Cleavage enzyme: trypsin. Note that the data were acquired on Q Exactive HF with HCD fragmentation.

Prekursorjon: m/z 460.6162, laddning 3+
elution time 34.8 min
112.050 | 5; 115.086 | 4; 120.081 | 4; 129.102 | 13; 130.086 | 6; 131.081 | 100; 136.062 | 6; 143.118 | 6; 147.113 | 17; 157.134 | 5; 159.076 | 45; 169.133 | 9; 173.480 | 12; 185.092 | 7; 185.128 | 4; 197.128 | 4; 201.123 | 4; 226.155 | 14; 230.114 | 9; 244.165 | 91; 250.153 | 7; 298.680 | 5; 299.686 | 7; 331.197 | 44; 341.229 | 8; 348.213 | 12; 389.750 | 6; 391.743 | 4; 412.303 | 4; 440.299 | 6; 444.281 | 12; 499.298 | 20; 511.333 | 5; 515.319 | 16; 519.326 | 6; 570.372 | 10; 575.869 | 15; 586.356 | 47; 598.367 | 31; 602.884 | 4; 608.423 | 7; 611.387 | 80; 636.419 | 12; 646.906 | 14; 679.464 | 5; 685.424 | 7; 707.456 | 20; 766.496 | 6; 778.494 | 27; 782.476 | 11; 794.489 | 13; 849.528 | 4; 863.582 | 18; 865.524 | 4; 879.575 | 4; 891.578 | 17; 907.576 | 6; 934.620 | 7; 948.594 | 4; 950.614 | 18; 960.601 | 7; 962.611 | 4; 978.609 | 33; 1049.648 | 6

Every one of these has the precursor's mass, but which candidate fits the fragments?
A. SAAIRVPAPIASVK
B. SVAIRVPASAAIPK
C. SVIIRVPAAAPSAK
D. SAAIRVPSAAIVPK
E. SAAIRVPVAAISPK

Best fit: E

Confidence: 0.99
Annotated peaks: 147.113 y1 +K; 244.165 y2 +P; 331.197 y3 +S; 444.281 y4 +I; 515.319 y5 +A; 586.356 y6 +A; 685.424 y7 +V; 782.476 y8 +P; 391.743 y8++; 519.326 y10++ +RV; 575.869 y11++ +I; 611.387 y12++ +A; 646.906 y13++ +A; 159.076 b2 +SA; 230.114 b3 +A; 499.298 b5 +IR; 250.153 b5++; 598.367 b6 +V; 299.686 b6++; 348.213 b7++ +P; 794.489 b8 +V; 865.524 b9 +A; 1049.648 b11 +AI; 129.102 y1-H2O; 130.086 y1-NH3; 226.155 y2-H2O; 131.081 a2; 570.372 a6; 766.496 a8; 157.134 AI-CO internal; 169.133 VP-CO internal; 185.092 SP internal; 185.128 AI internal; 197.128 VP internal; 201.123 IS internal; 341.229 AIR internal; 440.299 AIRV internal